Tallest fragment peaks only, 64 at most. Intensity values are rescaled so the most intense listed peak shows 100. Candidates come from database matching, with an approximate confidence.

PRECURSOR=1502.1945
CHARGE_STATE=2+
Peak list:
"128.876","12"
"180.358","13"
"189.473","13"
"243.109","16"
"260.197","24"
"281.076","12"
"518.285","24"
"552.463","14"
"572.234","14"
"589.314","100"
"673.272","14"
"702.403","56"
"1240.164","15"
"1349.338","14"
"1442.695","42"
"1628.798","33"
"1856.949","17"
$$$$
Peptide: EAAGNETAEQM[+15.9949]VQSVYDDFTVIAEELK
Estimated probability: 0.90
Error: +1.4 ppm | Share of listed intensity explained: 74% | Protein's organism: Bacillus subtilis | Observed mass: 3002.374 Da | Order not shown by the fragments: E1-E6, A8-Q13, S14-V15, Y16-V21, L26-K27
Peaks accounted for: {"int(AGN)": 243.109, "y2": 260.197, "y4": 518.285, "b6": 572.234, "y5": 589.314, "b7": 673.272, "y6": 702.403, "y12": 1442.695, "y14": 1628.798}

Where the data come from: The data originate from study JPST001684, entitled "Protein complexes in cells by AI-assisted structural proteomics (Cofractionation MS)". Organism: Bacillus subtilis subsp. subtilis str. 168. Conditions of this sample: strain: 168. For digestion, trypsin was used. Instrument for these spectra: Q Exactive.